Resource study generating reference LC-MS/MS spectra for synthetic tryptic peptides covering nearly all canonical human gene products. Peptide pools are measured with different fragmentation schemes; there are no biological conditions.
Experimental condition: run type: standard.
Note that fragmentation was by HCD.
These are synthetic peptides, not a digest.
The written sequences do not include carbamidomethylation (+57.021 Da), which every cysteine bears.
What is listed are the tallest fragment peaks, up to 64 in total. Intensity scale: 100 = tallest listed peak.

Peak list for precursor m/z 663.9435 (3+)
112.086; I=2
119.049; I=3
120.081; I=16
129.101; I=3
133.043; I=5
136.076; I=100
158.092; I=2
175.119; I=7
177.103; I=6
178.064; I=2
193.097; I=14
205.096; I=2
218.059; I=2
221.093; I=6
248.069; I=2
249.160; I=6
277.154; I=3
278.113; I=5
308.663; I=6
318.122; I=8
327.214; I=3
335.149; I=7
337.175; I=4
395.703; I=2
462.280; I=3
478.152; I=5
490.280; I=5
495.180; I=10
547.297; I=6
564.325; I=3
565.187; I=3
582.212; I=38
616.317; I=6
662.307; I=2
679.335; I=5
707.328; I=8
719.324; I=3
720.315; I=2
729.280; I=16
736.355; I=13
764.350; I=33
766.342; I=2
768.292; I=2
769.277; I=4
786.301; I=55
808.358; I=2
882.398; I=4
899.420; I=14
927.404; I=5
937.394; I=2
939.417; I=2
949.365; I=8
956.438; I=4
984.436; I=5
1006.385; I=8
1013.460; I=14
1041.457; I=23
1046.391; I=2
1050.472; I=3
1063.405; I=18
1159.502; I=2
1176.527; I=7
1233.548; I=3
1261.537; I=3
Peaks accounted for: y1 175.119, y2 335.149, y3 495.180, y4 582.212, y5 729.280, y6 786.301, y7 949.365, y8 1006.385, y9 1063.405, b3 327.214, b4 490.280, b5 547.297, b6 707.328, b7 764.350, b8 927.404, b9 984.436, b10 1041.457, b12 1261.537, y1-NH3 158.092, y2-NH3 318.122, y3-NH3 478.152, y4-NH3 565.187, y6-H2O 768.292, y6-NH3 769.277, a4 462.280, a6 679.335, a7 736.355, a8 899.420, a9 956.438, a10 1013.460, a12 1233.548, internal-GF-CO 177.103, internal-GY-CO 193.097, internal-GF 205.096, internal-GC 218.059, internal-GY 221.093, internal-SC 248.069, internal-GYG 278.113, R-NH3 immonium 112.086, F immonium 120.081, C(cam) immonium 133.043, Y immonium 136.076
Peptide: RLGYGCGYGGYGFSCCR - almost certain
Modified residues: only the fixed ones; Molecular formula: C84H120N26O25S3; Error: +0.3 ppm; Share of listed intensity explained: 88%; Bonds covered: 14 of 16; Precursor neutral mass: 1988.809 Da